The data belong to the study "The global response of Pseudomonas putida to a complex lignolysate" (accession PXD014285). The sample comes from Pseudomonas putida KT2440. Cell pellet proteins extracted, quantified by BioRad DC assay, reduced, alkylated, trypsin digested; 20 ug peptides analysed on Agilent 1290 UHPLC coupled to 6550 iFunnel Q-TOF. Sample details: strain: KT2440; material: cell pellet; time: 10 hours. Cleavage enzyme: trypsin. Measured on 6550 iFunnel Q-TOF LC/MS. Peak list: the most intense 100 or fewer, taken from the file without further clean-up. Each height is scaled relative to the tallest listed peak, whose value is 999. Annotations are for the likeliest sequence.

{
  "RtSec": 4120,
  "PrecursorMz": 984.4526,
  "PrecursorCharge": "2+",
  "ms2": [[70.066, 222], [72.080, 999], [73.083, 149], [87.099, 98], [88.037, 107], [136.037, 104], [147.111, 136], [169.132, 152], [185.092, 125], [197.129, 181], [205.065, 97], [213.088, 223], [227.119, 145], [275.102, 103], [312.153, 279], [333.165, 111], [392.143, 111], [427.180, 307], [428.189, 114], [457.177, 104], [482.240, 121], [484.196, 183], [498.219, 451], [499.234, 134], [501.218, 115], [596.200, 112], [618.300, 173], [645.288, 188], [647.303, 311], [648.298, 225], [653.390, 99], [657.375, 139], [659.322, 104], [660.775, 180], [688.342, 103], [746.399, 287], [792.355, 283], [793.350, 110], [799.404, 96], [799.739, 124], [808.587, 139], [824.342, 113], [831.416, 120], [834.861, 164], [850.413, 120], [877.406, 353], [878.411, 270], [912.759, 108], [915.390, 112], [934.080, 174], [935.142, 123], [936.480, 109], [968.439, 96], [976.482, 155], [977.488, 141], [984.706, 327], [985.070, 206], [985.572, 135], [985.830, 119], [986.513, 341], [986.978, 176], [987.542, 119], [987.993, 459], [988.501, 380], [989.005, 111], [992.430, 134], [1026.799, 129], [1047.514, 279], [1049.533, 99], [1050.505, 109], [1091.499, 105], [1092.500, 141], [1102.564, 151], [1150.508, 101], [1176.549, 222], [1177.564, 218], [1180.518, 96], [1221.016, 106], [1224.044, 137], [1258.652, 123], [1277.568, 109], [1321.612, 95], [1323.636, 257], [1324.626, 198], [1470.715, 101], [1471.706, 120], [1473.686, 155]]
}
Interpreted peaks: y1 +K at 147.111; y6 at 647.303; y8 +MV at 877.406; y9 +V at 976.482; y10 +A at 1047.514; y11 +E at 1176.549; y12 +F at 1323.636; y13 +F at 1470.715; b2 +DP at 213.088; b3 +V at 312.153; b4 +D at 427.180; b5 +A at 498.219; b6 +F at 645.288; b7 +F at 792.355; b9 +EA at 992.430; b10 +V at 1091.499; b12 +MV at 1321.612; a2 at 185.092; int. PV-CO at 169.132; int. PV at 197.129; imm. P at 70.066; imm. V at 72.080; imm. V M+1 at 73.083; y8 M+1 at 878.411; y9 M+1 at 977.488; b10 M+1 at 1092.500; y13 M+1 at 1471.706
Peptide candidates:
  DPVDAFFEAVMVNAEDAK - 0.98
Cleavages seen: 11 of 17; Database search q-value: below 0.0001; Protein's organism: Pseudomonas putida; Measured neutral mass: 1966.891 Da